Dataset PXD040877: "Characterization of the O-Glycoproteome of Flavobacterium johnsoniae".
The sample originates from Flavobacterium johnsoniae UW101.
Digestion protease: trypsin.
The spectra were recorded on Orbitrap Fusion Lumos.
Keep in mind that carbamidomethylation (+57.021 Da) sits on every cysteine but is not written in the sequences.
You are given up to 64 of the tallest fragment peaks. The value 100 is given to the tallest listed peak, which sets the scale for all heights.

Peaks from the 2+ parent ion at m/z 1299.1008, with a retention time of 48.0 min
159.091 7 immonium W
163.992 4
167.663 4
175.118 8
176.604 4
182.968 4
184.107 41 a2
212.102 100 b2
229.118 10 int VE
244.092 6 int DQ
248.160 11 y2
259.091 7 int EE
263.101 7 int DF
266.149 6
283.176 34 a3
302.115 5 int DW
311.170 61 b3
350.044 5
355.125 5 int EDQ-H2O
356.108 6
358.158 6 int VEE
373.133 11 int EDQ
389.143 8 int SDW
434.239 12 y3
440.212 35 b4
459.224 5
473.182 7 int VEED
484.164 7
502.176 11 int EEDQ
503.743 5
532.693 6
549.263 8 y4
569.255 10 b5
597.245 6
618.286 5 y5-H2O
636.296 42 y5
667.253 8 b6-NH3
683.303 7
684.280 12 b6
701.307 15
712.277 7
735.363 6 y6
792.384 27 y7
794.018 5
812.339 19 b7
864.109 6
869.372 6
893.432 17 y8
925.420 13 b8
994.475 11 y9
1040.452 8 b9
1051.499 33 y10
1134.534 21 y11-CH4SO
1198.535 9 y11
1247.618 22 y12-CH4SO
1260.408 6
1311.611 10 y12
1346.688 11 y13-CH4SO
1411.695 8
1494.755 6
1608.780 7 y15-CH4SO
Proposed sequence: [Delta:H(2)C(2)]-NAVEEDQIDFVIM[Oxidation]GTTGVSDWTK - good
Mods: an acetaldehyde adduct on the N-terminus and oxidation on M13
Calculated mass: 2596.2003 Da
Share of listed intensity explained: 83%
From protein: UspA domain protein (Fjoh_2708, A5FGE1)
Position in protein: 103-125
Neutral mass: 2596.187 Da